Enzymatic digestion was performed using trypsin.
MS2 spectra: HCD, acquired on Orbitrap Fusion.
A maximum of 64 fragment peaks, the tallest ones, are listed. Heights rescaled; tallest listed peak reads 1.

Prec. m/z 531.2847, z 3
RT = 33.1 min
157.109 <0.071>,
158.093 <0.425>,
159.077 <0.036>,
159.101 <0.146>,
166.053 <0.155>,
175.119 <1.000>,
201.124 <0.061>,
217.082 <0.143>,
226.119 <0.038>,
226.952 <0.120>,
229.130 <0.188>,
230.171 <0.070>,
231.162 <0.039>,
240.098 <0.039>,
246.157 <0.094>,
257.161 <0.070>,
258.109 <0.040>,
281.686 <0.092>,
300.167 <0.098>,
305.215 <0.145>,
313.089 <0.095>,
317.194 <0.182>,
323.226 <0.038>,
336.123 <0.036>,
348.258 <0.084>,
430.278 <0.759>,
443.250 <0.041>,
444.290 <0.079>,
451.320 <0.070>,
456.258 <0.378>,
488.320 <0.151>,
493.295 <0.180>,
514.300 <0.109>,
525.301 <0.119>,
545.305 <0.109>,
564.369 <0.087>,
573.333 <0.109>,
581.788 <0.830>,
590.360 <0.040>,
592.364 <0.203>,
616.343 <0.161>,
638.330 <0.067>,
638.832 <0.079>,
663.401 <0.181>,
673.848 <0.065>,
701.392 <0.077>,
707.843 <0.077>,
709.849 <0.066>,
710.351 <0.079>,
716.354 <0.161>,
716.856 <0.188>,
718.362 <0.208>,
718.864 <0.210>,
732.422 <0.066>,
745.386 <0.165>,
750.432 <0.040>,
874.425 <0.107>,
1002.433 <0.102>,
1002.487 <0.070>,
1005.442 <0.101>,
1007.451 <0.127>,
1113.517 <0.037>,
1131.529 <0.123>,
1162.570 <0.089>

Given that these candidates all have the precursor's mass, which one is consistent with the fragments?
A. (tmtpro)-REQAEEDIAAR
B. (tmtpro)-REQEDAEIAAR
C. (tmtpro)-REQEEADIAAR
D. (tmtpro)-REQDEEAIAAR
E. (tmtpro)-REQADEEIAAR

Choice C, (tmtpro)-REQEEADIAAR. Series b and y, matched ions: 15 for A, 15 for B, 17 for C, 14 for D and 14 for E.

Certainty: secure
Interpreted peaks: 175.119: y1; 581.788: b7++; 430.278: y4; 158.093: y1-NH3; 229.130: y2-NH3; 317.194: y3; 745.386: y7; 616.343: y6; 159.101: y3++; 305.215: tag ion; 1131.529: y10; 545.305: y5; 573.333: b2-NH3; 874.425: y8; 300.167: y3-NH3; 246.157: y2; 1162.570: b7; 638.832: b8++ isotope; 701.392: b3-NH3; 157.109: y1-H2O; 1002.487: y9; 638.330: b8++; 673.848: b9++; 590.360: b2; 258.109: internal EQ; 231.162: b1++; 240.098: internal EQ-H2O; 1113.517: y10-H2O